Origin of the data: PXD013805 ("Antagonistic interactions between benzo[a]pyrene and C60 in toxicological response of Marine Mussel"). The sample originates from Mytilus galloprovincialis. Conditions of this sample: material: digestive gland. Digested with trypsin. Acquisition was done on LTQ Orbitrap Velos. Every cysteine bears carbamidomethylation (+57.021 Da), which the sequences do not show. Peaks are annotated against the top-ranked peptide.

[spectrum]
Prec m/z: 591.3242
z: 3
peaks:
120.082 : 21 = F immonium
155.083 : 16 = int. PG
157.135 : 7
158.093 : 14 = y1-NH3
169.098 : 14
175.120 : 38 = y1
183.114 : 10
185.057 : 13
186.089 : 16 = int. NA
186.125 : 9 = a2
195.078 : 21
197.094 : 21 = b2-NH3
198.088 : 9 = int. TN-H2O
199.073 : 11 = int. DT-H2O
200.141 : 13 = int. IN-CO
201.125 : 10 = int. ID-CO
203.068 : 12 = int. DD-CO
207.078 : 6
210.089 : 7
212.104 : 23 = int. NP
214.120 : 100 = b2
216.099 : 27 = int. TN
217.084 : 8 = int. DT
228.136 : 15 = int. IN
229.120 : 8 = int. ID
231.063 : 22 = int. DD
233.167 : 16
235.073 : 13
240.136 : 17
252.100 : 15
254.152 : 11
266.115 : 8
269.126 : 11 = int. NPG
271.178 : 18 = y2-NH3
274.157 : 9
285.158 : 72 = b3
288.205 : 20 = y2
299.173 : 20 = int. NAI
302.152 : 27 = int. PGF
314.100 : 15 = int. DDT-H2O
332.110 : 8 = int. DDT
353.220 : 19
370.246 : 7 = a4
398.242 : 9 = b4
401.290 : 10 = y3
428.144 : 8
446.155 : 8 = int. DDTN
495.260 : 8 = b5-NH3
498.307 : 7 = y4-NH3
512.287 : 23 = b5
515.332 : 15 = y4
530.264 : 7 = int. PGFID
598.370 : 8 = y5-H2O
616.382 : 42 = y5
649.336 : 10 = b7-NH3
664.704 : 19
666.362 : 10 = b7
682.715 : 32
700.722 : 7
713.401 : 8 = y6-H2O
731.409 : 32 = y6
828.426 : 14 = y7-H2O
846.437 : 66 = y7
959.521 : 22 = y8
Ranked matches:
1) VNAINPGFIDDTNILR | 99%
Modified residues: none | Formula: C78H126N22O25 | Precursor error: +13.7 ppm | Explained intensity: 78% | Precursor neutral mass: 1770.951 Da